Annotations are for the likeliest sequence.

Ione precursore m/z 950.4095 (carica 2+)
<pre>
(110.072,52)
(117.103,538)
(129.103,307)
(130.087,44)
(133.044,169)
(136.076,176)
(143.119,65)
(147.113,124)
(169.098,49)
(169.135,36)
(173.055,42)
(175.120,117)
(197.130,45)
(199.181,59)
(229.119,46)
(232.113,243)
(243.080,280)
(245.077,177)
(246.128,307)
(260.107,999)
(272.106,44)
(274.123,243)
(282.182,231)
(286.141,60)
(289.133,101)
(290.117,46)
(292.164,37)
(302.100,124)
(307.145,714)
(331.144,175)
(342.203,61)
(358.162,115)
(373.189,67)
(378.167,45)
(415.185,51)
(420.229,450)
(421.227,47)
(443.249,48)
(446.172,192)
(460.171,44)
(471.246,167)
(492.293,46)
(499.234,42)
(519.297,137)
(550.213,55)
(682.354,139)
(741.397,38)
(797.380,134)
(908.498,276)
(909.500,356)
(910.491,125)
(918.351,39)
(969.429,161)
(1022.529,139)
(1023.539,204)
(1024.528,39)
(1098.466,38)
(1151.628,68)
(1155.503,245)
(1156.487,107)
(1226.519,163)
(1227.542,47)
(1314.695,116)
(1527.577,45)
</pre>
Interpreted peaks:
m/z 147.113: y1
m/z 307.145: y2
m/z 420.229: y3
m/z 519.297: y4
m/z 682.354: y5
m/z 797.380: y6
m/z 969.429: y8
m/z 1098.466: y9
m/z 1155.503: y10
m/z 1226.519: y11
m/z 260.107: b2
m/z 373.189: b3
m/z 129.103: y1-18
m/z 130.087: y1-17
m/z 289.133: y2-18
m/z 290.117: y2-17
m/z 232.113: a2
m/z 173.055: internal GD
m/z 245.077: internal DE
m/z 246.128: internal C[Carbamidomethyl]L-28
m/z 274.123: internal C[Carbamidomethyl]L
m/z 286.141: internal LGD
m/z 302.100: internal GDE
m/z 331.144: internal C[Carbamidomethyl]LG
m/z 378.167: internal DYV
m/z 415.185: internal LGDE
m/z 446.172: internal C[Carbamidomethyl]LGD
m/z 133.044: imm(C(cam))
m/z 136.076: imm(Y)
Possible identities:
* VC[Carbamidomethyl]LGDEAGEGDDYVIC[Carbamidomethyl]K (very high)
Modifications: carbamidomethylation on C2 and carbamidomethylation on C16
Molecular formula: C78H122N20O31S2
Theoretical neutral mass: 1898.8026 Da
Bonds covered: 12 of 16
Source protein: Ribosome assembly factor mrt4 (mrt4, Q7S302)
Taxon: Neurospora crassa

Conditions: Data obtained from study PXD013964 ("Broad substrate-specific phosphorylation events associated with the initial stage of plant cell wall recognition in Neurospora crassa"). Sample organism: Neurospora crassa. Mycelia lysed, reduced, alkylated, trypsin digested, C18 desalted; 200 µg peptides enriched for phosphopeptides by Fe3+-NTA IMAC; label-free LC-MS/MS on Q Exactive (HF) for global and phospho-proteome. Conditions of this sample: strain: FGSC 2489; genotype: wild type; medium: Vogel's salts, pre-grown on 2% sucrose; treatment: D-xylose; dose: 2 mM; time: 2 minute. enzyme=trypsin.